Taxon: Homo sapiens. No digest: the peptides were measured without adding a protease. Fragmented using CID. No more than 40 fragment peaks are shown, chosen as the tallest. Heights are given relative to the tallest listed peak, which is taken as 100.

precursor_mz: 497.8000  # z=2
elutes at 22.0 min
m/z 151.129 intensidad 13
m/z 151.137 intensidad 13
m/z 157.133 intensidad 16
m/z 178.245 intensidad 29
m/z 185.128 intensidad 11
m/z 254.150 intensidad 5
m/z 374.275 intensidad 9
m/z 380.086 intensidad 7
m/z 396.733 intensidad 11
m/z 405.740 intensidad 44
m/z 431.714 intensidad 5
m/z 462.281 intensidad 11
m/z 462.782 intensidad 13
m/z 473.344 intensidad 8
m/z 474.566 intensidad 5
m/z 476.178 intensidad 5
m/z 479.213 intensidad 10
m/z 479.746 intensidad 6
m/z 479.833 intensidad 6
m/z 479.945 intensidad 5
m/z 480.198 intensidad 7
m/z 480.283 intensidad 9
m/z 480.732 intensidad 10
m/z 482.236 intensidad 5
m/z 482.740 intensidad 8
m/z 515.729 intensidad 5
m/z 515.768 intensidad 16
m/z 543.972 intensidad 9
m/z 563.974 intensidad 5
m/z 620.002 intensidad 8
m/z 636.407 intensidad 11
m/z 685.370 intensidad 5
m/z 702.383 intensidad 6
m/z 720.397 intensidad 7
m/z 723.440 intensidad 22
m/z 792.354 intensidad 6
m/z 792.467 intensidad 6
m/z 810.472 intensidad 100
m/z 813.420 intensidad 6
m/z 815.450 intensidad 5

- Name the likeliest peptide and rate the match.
  1. ALSSYVVKK (high, 99%)

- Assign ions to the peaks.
  157.13 a2; 185.13 b2; 254.15 b3-H2O; 374.28 y3; 396.73 y7-H2O 2+; 405.74 y7 2+; 462.28 y8 2+; 462.78 y8 2+ 13C; 473.34 y4; 636.41 y5; 702.38 b7-H2O; 720.40 b7; 723.44 y6; 792.47 y7-H2O; 810.47 y7

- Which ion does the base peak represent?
  m/z 810.472 is due to y7, that is, the last 7 residues (SSYVVKK), charge 1+.

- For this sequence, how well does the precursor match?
  By calculation the m/z is 497.8002, which means an error of -0.4 ppm.

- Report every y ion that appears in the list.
  y3, y4, y5, y6, y7 and y8.

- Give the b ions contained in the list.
  b2 and b7.